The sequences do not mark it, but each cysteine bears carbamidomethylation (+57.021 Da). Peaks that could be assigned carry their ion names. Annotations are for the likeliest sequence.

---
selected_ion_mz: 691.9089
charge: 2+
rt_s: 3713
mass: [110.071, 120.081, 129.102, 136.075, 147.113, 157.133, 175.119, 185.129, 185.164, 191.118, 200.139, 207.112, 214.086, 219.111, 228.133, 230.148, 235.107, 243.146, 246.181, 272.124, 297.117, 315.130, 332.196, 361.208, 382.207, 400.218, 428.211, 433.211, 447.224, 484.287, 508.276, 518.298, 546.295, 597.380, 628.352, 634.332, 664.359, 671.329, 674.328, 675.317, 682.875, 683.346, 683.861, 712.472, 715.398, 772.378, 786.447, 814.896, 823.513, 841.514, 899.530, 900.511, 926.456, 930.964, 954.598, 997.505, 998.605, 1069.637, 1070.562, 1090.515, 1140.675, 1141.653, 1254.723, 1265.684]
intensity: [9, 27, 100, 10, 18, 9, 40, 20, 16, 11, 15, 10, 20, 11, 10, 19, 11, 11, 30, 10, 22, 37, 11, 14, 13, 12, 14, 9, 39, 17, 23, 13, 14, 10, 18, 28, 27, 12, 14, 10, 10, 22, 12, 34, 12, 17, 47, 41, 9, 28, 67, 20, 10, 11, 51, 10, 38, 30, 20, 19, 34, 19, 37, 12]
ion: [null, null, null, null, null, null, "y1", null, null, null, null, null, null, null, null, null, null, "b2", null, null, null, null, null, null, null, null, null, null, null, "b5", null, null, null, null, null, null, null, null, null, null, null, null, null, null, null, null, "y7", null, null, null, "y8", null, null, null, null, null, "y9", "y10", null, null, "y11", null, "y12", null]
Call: KNAAVLAQALIDR
Conf.: 0.99
Molecular formula: C60H107N19O18
Calculated mass: 1381.8041 Da
Error: -0.7 ppm
Explained intensity: 23%

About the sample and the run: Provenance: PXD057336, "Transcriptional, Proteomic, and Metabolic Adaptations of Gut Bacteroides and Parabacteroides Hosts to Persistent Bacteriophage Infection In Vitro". The protease here was trypsin. Precursors were fragmented using HCD; instrument: Orbitrap Exploris 480.